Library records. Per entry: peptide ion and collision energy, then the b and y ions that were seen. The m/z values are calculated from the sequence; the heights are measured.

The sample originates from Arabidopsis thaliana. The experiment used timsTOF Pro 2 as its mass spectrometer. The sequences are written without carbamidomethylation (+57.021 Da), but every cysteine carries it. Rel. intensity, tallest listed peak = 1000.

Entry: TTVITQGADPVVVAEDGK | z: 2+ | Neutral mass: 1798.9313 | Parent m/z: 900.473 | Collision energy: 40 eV
302.171:1000 (b3)
319.161:453 (y3)
415.255:557 (b4)
448.204:209 (y4)
516.303:607 (b5)
519.241:443 (y5)
618.309:736 (y6)
644.361:438 (b6)
701.383:492 (b7)
717.378:458 (y7)
772.420:363 (b8)
887.447:45 (b9)
913.499:299 (y9)
1028.526:398 (y10)
1083.568:55 (b11)
1099.563:413 (y11)
1156.584:512 (y12)
1281.705:353 (b13)
1284.643:378 (y13)
1385.691:194 (y14)
1596.812:289 (b16)

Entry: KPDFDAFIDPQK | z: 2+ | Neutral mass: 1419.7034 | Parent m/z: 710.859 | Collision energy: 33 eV
372.224:1000 (y3)
600.335:495 (y5)
674.314:527 (b6)
934.467:241 (b8)
1049.494:350 (b9)
1080.536:245 (y9)
1292.616:345 (y11)

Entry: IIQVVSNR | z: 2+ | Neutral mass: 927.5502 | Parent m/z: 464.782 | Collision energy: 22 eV
227.175:486 (b2)
355.234:146 (b3)
454.302:229 (b4)
475.262:382 (y4)
553.371:154 (b5)
574.331:200 (y5)
702.389:1000 (y6)
815.473:368 (y7)

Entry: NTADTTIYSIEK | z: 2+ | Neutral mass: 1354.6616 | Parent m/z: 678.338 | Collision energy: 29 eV
216.098:655 (b2)
287.135:539 (b3)
402.162:392 (b4)
639.335:1000 (y5)
752.419:315 (y6)
853.467:151 (y7)
954.514:302 (y8)
1069.541:530 (y9)
1140.578:293 (y10)

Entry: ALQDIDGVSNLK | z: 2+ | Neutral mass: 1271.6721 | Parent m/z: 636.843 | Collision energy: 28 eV
313.187:370 (b3)
428.214:41 (b4)
461.272:1000 (y4)
541.298:395 (b5)
617.362:510 (y6)
656.325:123 (b6)
732.389:560 (y7)
812.415:337 (b8)
845.473:395 (y8)
960.500:757 (y9)
1088.558:362 (y10)

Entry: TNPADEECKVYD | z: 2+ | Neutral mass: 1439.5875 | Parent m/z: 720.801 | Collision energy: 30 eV
216.098:1000 (b2)
297.108:822 (y2)
384.188:568 (b4)
499.215:370 (b5)
524.271:678 (y4)
684.302:589 (y5)
813.345:706 (y6)
942.387:630 (y7)
1045.426:445 (b9)
1057.414:452 (y8)
1128.451:568 (y9)
1144.494:582 (b10)
1225.504:384 (y10)

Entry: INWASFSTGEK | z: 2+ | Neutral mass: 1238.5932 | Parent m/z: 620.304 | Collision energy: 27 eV
228.134:639 (b2)
414.214:710 (b3)
521.257:746 (y5)
668.325:302 (y6)
755.357:503 (y7)
826.394:503 (y8)
1012.473:420 (y9)
1126.516:1000 (y10)

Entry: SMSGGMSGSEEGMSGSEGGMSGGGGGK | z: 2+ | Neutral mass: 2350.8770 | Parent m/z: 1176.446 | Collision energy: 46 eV
432.220:657 (y6)
650.293:1000 (y8)
764.336:500 (y10)
893.378:520 (y11)
980.410:696 (y12)
1040.366:735 (b11)
1124.464:343 (y14)
1312.526:912 (y16)
1570.611:637 (y18)

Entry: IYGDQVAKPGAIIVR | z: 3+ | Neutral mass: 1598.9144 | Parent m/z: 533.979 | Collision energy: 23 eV
363.237:536 (y7²⁺)
571.393:468 (y5)
576.367:447 (y11²⁺)
628.414:346 (y6)
662.391:392 (y13²⁺)
663.874:468 (b13²⁺)
725.467:333 (y7)
743.922:1000 (y14²⁺)
853.562:426 (y8)

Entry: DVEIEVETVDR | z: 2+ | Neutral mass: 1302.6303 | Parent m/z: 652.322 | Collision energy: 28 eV
344.145:640 (b3)
619.305:1000 (y5)
685.340:238 (b6)
718.373:537 (y6)
847.416:408 (y7)
960.500:506 (y8)
1089.542:140 (y9)

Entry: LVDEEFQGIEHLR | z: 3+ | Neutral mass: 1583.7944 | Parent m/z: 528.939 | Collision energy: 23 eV
425.262:328 (y3)
500.272:634 (y8²⁺)
586.272:506 (b5)
629.315:604 (y10²⁺)
667.389:455 (y5)
686.828:536 (y11²⁺)
724.410:408 (y6)
736.362:1000 (y12²⁺)
852.469:234 (y7)
999.537:208 (y8)

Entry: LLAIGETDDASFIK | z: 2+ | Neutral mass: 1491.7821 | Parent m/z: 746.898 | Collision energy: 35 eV
227.175:192 (b2)
298.213:513 (b3)
565.334:82 (y5)
597.361:342 (b6)
680.361:310 (y6)
896.436:363 (y8)
1025.479:214 (y9)
1082.500:1000 (y10)
1266.621:210 (y12)

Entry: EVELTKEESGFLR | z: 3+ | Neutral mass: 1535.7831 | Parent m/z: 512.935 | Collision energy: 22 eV
288.203:521 (y2)
435.271:342 (y3)
483.256:562 (y8²⁺)
492.293:349 (y4)
533.780:342 (y9²⁺)
579.325:401 (y5)
590.322:469 (y10²⁺)
654.843:1000 (y11²⁺)
837.410:401 (y7)
965.505:245 (y8)
1045.505:193 (b9)